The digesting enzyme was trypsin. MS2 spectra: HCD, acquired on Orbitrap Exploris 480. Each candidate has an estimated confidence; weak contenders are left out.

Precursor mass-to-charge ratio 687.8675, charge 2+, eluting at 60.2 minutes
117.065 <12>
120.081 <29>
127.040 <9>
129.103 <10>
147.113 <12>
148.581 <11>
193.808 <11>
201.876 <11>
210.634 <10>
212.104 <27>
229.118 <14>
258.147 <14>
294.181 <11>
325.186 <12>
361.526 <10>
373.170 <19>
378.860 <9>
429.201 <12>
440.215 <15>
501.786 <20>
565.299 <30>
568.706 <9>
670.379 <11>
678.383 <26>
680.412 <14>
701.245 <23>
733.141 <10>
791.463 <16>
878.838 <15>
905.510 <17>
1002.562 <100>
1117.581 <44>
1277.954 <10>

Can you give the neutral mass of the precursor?
With 1.00728 as the proton mass, (m/z − 1.00728) × 2 = 1373.720 Da.

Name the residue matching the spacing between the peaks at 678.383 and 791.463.
A gap of 113.080 fits leucine or isoleucine (L/I), residue mass 113.084.

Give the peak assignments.
y1 at 147.113, y2 at 294.181, y5 at 565.299, y6 at 678.383, y7 at 791.463, y8 at 905.510, y9 at 1002.562, y9++ at 501.786, y10 at 1117.581, b3 at 258.147, b4 at 373.170, y1-H2O at 129.103, a2 at 117.065, PN internal at 212.104, ID internal at 229.118, PNI internal at 325.186, IDPN internal at 440.215, F immonium at 120.081

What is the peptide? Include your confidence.
SGIDPNIIAEAFK
Reliability: 0.99

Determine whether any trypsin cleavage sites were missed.
None.

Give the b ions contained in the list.
b3 and b4.